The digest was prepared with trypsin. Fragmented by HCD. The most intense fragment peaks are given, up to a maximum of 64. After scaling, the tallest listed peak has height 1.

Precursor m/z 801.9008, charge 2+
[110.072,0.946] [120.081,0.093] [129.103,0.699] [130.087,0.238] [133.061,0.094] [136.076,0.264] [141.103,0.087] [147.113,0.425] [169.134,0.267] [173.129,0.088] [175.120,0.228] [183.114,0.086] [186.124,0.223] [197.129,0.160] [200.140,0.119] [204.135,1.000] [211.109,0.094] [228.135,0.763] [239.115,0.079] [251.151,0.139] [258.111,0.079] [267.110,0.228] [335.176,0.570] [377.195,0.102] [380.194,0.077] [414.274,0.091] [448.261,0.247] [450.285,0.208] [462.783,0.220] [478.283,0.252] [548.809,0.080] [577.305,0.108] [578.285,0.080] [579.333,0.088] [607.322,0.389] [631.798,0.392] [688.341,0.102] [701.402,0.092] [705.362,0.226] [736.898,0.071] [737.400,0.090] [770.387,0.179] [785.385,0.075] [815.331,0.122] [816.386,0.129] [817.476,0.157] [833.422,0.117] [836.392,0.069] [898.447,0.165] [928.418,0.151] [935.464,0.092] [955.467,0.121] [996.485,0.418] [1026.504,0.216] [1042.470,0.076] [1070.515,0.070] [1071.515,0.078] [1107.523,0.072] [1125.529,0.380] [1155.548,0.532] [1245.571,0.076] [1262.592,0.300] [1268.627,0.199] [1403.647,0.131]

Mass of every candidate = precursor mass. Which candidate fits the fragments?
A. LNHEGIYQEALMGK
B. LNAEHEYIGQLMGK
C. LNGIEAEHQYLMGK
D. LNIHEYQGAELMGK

The peptide is LNIHEYQGAELMGK (D).

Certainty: high
Interpreted peaks:
110.072	imm. H
129.103	y1-H2O
130.087	y1-NH3
136.076	imm. Y
147.113	y1
186.124	y2-H2O
200.140	a2
204.135	y2
211.109	b2-NH3
228.135	b2
239.115	int(HE-CO)
251.151	int(IH)
258.111	int(GAE)
267.110	int(HE)
335.176	y3
380.194	int(IHE)
448.261	y4
450.285	a4
478.283	b4
577.305	y5
607.322	b5
631.798	y11^2
688.341	y12^2
705.362	y7
770.387	b6
833.422	y8
898.447	b7
955.467	b8
996.485	y9
1026.504	b9
1107.523	y10-H2O
1125.529	y10
1155.548	b10
1245.571	y11-NH3
1262.592	y11
1268.627	b11